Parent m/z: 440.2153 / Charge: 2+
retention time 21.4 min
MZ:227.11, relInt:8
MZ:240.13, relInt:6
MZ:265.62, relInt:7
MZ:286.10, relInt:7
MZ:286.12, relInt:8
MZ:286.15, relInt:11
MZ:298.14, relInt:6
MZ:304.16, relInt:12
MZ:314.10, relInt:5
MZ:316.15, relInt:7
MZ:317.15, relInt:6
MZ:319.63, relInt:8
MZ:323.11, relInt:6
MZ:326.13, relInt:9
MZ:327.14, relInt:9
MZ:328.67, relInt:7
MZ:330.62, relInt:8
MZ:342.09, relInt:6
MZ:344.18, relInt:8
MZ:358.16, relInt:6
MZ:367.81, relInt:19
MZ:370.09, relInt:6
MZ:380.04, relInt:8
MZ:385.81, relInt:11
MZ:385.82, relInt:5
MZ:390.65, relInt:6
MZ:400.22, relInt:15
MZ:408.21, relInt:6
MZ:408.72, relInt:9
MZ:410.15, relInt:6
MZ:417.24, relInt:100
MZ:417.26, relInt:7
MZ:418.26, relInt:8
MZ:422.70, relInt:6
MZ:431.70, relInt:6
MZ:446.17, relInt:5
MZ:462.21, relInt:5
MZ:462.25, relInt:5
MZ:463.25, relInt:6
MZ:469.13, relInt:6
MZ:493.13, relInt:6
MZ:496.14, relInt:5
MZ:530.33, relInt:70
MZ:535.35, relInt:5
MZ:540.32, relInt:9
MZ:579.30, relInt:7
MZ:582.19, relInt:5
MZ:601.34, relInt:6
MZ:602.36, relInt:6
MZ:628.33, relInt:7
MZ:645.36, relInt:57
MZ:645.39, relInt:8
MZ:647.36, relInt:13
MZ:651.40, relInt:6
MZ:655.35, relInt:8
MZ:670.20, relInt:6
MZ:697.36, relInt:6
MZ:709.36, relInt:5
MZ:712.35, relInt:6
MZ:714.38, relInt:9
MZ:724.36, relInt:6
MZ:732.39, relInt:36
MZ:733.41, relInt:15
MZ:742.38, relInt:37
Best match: M[Oxidation]SDILER (prob. 99%)
Chemical formula: C35H62N10O14S | Calculated monoisotopic mass: 878.4168 Da | Share of listed intensity explained: 45% | Backbone bonds with an ion: 5 of 6 | From protein: Acyl carrier protein (acpP, B8GVP4) | Residues: 1-7 | Organism: Caulobacter vibrioides
Annotated peaks: b3-CH4SO 286.10 | y2-H2O 286.15 | y2 304.16 | internal SDI 316.15 | y3-NH3 400.22 | y3 417.24 | precursor-NH3^2 431.70 | y4 530.33 | y5-NH3 628.33 | y5 645.36 | y6-H2O 714.38 | y6 732.39

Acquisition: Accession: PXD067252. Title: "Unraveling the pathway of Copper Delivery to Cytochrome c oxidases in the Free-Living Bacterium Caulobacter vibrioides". organism=Caulobacter vibrioides NA1000. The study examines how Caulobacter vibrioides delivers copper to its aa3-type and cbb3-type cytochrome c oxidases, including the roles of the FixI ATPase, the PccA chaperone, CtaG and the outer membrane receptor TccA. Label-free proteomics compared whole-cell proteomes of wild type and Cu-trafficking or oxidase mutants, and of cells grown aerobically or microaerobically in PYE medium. Recorded for this sample: strain: NA1000; material: whole cells. Peptides were produced with trypsin as the protease. Instrument for these spectra: timsTOF Pro.